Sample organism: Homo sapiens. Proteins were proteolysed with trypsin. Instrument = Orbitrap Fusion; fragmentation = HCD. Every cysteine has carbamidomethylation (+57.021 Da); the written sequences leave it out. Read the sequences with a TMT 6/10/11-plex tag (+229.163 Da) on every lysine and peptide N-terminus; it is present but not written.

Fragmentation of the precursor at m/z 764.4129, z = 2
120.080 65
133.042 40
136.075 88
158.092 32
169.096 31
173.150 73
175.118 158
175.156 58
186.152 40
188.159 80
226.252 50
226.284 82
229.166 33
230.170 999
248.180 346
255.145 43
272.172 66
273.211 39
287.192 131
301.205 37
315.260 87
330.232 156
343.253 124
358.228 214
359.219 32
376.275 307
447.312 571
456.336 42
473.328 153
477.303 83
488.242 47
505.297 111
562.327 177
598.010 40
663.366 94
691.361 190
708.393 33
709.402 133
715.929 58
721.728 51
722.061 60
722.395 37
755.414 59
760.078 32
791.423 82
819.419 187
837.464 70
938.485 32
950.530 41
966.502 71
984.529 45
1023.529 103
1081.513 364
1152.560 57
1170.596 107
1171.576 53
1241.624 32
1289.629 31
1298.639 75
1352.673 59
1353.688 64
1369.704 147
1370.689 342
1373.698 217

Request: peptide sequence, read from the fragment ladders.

The precursor at m/z 764.4129 with charge 2+ has a neutral mass of 1526.811 Da.

The y ions, taken from the C-terminus, build up from water plus a proton (19.018):
y1 376.275: +357.257 = K(+229.16)
y2 447.312: +71.037 = A
y4 709.402: +262.090 = maybe D + F, or M + M; order not shown
y5 837.464: +128.062 = Q
y? 1023.529: +186.065 = maybe W, or A + D, or E + G; order not shown
y? 1170.596: +147.067 = F
y? 1241.624: +71.028 = A
Last y ion to MH+: 286.19 = G with the terminal +229.16

Beginning at a proton (1.007), read the b ions from the N-terminus:
b1 287.192: +286.185 = G with the terminal +229.16
b2 358.228: +71.036 = A
b3 505.297: +147.069 = F
b? 691.361: +186.064 = maybe W, or A + D, or E + G; order not shown
b? 819.419: +128.058 = Q
b? 1081.513: +262.094 = maybe D + F, or M + M; order not shown
b? 1152.560: +71.047 = A
Delta (MH+ - H2O - last b): 357.25 = K(+229.16)

These singly charged ions give only part of the sequence: GAF[186.064 Da]Q[262.094 Da]AK.

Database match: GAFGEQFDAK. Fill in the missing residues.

186.064: GE, 186.064 by calculation
262.094: FD, 262.095 by calculation
The whole peptide comes to 1526.813 Da, against 1526.811 measured.

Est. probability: 99%
Peak labels:
| m/z | ion |
|---|---|
| 120.080 | imm F |
| 230.170 | intact tag |
| 287.192 | b1 |
| 330.232 | a2 |
| 358.228 | b2 |
| 376.275 | y1 |
| 447.312 | y2 |
| 477.303 | a3 |
| 505.297 | b3 |
| 663.366 | a5 |
| 691.361 | b5 |
| 709.402 | y4 |
| 755.414 | parent-18(2+) |
| 791.423 | a6 |
| 819.419 | b6 |
| 837.464 | y5 |
| 1023.529 | y7 |
| 1081.513 | b8 |
| 1152.560 | b9 |
| 1170.596 | y8 |
| 1241.624 | y9 |